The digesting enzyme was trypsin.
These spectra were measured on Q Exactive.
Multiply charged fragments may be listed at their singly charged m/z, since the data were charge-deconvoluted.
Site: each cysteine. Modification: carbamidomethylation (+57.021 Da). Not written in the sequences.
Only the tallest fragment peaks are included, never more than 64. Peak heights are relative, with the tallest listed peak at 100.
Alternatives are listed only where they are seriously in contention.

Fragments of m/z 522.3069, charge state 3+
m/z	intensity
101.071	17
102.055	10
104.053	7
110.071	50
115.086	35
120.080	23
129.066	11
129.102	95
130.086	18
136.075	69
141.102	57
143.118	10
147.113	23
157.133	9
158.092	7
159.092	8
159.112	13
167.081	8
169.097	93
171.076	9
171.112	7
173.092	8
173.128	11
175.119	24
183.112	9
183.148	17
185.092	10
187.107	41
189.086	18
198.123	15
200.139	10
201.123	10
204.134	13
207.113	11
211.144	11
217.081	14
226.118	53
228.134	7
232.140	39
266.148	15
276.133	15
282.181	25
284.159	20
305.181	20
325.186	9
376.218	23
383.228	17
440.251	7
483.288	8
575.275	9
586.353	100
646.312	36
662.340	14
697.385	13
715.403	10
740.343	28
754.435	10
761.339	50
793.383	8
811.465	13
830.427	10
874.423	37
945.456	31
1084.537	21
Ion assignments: immonium Q (101.07), y1-H2O (129.10), y1-NH3 (130.09), y1 (147.11), b2-NH3 (183.11), y2-NH3 (187.11), b2 (200.14), y2 (204.13), PSV-H2O internal (266.15), PIA internal (282.18), PSV internal (284.16), y3 (305.18), y4 (376.22), PSVV internal (383.23), PIATG internal (440.25), b5 (483.29), y6 (586.35), y7-NH3 (697.39), b8 (754.44), y8 (811.47)
Suggested sequence: AKPSVVTAPQPIATGK (99%)
Mods: none | Calculated monoisotopic mass: 1563.8984 Da | Precursor mass error: +0.3 ppm | Matched intensity: 34% | Bonds covered: 8 of 15 | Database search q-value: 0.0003